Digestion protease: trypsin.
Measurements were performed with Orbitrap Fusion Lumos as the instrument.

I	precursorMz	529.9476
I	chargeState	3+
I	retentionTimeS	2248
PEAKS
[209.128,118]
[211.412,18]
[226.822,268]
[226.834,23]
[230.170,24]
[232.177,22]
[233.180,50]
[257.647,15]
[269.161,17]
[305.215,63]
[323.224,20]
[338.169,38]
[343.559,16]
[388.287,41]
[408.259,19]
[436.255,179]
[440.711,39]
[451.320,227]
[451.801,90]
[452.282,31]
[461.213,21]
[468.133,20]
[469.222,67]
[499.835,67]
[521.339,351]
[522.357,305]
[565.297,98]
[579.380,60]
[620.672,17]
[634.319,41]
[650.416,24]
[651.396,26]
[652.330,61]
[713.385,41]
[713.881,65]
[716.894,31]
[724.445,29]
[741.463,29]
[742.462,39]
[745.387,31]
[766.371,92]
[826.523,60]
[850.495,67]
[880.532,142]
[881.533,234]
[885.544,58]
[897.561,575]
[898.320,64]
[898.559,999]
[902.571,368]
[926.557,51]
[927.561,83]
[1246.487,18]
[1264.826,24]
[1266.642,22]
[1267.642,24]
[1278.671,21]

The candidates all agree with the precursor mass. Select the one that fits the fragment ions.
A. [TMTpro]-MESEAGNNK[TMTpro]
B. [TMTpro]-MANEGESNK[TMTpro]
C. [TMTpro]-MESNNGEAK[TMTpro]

[TMTpro]-MESNNGEAK[TMTpro], labeled C. The matched b and y ions number 4 for A, 2 for B and 7 for C.

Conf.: 99%
Peaks accounted for:
- tag ion, 305.215
- a1, 408.259
- b1, 436.255
- y1, 451.320
- y2, 522.357
- b2, 565.297
- b3-H2O, 634.319
- y3, 651.396
- b3, 652.330
- b4, 766.371